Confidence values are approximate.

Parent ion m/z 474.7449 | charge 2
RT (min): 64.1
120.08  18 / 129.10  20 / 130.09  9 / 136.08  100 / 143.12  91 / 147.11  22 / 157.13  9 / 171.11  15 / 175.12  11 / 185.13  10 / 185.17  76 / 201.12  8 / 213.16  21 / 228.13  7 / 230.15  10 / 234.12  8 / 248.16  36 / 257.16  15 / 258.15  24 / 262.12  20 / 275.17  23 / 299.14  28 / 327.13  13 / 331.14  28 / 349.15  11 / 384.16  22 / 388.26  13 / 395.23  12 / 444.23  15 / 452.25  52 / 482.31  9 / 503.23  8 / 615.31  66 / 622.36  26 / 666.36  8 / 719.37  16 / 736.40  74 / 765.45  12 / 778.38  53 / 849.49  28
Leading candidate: GLYYGFTK, probability 99%
Modified residues: none
Formula: C47H65N9O12
Calculated monoisotopic mass: 947.4753 Da
Bonds covered: 6 of 7
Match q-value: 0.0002
Protein: Sulfhydryl oxidase (g.20851, A0A1B6FCT0)
Position in protein: 43-50
Stretches of unproven order: G1-L2
Explained peaks:
136.08: immonium Y
143.12: a2
615.31: y5
778.38: y6
452.25: y4
248.16: y2
299.14: int YY-CO
384.16: int YYG
147.11: y1
129.10: y1-H2O
120.08: immonium F
171.11: b2
327.13: int YY
395.23: y3
230.15: y2-H2O
130.09: y1-NH3
Probably co-isolated: VLNFSIQK [z=2] - b2 213.16, y2 275.17, y3 388.26, y5 622.36, y6 736.40, y7 849.49

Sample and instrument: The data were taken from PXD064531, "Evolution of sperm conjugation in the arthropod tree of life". Conditions of this sample: organism: Cuerna striata; material: spermatostyles (pooled from several males); extract: SDS-PAGE gel slice, in-gel tryptic digest; fraction: gel slice 2. Digestion of the proteins employed trypsin. Recorded on Orbitrap Fusion Lumos.